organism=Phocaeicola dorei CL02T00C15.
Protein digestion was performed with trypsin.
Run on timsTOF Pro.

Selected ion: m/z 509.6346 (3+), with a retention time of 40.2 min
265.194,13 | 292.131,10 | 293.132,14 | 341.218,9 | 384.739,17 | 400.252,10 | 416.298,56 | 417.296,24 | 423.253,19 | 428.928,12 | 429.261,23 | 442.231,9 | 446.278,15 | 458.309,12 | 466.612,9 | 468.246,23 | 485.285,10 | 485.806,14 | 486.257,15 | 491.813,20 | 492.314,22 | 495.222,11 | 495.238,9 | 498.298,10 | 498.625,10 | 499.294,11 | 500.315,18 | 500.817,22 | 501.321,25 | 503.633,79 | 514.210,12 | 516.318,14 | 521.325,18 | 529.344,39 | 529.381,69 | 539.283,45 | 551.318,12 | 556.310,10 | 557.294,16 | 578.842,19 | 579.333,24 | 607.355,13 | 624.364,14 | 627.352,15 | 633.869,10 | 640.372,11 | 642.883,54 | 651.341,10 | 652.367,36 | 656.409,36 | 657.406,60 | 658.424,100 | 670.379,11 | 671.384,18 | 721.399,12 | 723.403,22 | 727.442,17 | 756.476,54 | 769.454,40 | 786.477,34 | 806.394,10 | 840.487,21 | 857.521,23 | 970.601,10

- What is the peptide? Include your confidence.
  EIKDAIAQEILKR
Probability: 0.99

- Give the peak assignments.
  265.194 y4²⁺, 384.739 y6-H2O²⁺, 416.298 y3, 428.928 y11³⁺, 429.261 y7²⁺, 442.231 IAQE internal, 468.246 b4-H2O, 485.806 y8²⁺, 486.257 b4, 503.633 precursor-H2O³⁺, 521.325 y9²⁺, 529.381 y4, 539.283 b5-H2O, 556.310 b10²⁺, 557.294 b5, 578.842 y10²⁺, 633.869 y11-H2O²⁺, 642.883 y11²⁺, 652.367 b6-H2O, 658.424 y5, 670.379 b6, 723.403 b7-H2O, 769.454 y6-NH3, 786.477 y6, 840.487 y7-NH3, 857.521 y7, 970.601 y8